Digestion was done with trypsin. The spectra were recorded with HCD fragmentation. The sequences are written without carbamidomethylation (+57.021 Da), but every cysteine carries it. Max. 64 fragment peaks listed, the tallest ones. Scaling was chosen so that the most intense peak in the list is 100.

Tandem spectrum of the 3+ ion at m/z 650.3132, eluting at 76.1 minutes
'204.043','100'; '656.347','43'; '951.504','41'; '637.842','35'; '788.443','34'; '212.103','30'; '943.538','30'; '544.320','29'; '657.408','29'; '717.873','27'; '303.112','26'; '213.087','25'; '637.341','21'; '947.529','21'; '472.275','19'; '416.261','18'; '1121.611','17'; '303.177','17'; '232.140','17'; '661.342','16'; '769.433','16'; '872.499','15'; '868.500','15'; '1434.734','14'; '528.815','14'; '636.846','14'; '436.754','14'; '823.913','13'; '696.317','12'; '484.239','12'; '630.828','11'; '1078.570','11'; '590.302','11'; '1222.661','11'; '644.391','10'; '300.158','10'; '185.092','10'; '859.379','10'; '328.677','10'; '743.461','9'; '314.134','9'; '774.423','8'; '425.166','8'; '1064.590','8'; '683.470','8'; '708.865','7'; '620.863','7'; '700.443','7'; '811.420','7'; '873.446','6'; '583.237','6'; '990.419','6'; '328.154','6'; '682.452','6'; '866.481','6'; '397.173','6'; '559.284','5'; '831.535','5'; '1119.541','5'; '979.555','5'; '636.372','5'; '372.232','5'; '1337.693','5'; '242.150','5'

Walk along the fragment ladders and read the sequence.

The precursor at m/z 650.3132, charge 3+, has a neutral mass of 1947.918 Da.

y ladder (C-terminus first), start = water + proton (19.018):
y2 232.140: +213.122 = a gap that could be G + R, or N + V
y3 303.177: +71.037 = A
y4 416.261: +113.084 = L/I
y5 544.320: +128.059 = Q
y6 657.408: +113.088 = L/I
y7 788.443: +131.035 = M
y8 951.504: +163.061 = Y
y9 1064.590: +113.086 = L/I
y10 1121.611: +57.021 = G
y11 1222.661: +101.050 = T
y12 1337.693: +115.032 = D
y13 1434.734: +97.041 = P
Interval from the last y ion to the full peptide (MH+): 514.19 = a gap of unknown composition

From a start of one proton (1.007), the b ions read from the N-terminal end:
b1 204.043: +203.036 = C(+57.02) with the terminal +43.01
b2 303.112: +99.069 = V

Joining the ladders at b 303.112 and y 1434.734: 212.09 = a gap that could be D + P

Reading, N- to C-terminus: (+43.01)-CV{212.09}PDTGLYMLQLA{213.122} (unresolved stretches are given as masses). L stands for leucine or isoleucine, which have the same mass.

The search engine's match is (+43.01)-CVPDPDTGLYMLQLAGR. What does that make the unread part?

PD accounts for the 212.09 gap (calc. 212.080).
GR accounts for the 213.122 gap (calc. 213.123).
Peptide mass: 1947.918 Da (calculated).

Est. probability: 0.99
Ions assigned: b1 (204.043); y8 (951.504); y7 (788.443); y5 (544.320); y6 (657.408); y13++ (717.873); b2 (303.112); int(PD) (213.087); y4 (416.261); y10 (1121.611); y3 (303.177); y2 (232.140); y13 (1434.734); y15++ (823.913); int(PDTGL) (484.239); y11 (1222.661); int(PD-CO) (185.092); int(PDT) (314.134); int(PDPD) (425.166); y9 (1064.590); y13-H2O++ (708.865); y16++ (873.446); int(PDPDTG) (583.237); y12 (1337.693); int(LQ) (242.150)